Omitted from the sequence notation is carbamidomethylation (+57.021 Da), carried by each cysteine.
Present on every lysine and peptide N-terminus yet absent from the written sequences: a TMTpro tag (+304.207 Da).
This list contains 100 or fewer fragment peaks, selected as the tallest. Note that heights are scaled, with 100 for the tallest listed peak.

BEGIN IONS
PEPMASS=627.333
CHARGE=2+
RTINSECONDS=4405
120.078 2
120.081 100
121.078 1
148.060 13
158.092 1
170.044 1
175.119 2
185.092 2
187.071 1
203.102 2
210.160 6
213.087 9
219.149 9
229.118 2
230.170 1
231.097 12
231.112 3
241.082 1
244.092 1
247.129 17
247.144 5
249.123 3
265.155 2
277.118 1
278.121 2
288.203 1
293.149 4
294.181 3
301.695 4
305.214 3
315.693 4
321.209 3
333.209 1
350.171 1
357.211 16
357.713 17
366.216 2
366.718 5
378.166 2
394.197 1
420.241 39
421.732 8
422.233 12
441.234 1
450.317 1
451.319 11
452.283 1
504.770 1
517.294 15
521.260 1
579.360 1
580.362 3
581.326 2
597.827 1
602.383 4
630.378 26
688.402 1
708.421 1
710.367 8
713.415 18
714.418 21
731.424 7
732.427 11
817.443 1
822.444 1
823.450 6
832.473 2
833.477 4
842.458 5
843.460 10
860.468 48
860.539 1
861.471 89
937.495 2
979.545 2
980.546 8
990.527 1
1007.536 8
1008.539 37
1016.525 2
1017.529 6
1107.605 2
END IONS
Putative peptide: DPITEFVE, very strong, 99%
PTMs: only the fixed ones; Bond coverage: 7 of 7; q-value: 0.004; Source protein: Eukaryotic translation initiation factor 3 subunit E (Eif3e, P60229); Protein positions: 290-297; Observed mass: 1252.651 Da; Residues whose order the peaks leave open: none
Annotation: immonium F = 120.081, y1 = 148.060, internal TE-CO = 203.102, internal TE-H2O = 213.087, internal FV-CO = 219.149, y2-H2O = 229.118, internal TE = 231.097, y2 = 247.129, internal FV = 247.144, internal EF-CO = 249.123, internal EF = 277.118, cleaved tag = 305.214, internal TEF = 378.166, y3 = 394.197, b1 = 420.241, internal PITE = 441.234, b2 = 517.294, a3 = 602.383, b3 = 630.378, b4-H2O = 713.415, b4 = 731.424, a5 = 832.473, b5-H2O = 842.458, b5 = 860.468, a6 = 979.545, b6 = 1007.536

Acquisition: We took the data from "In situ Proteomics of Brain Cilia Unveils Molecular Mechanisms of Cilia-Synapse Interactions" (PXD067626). The origin of the sample is Mus musculus. Conditions of this sample: extract: streptavidin-enriched biotinylated proteins; fraction: fraction 1. Protein digestion was performed with trypsin. The data were collected using HCD fragmentation.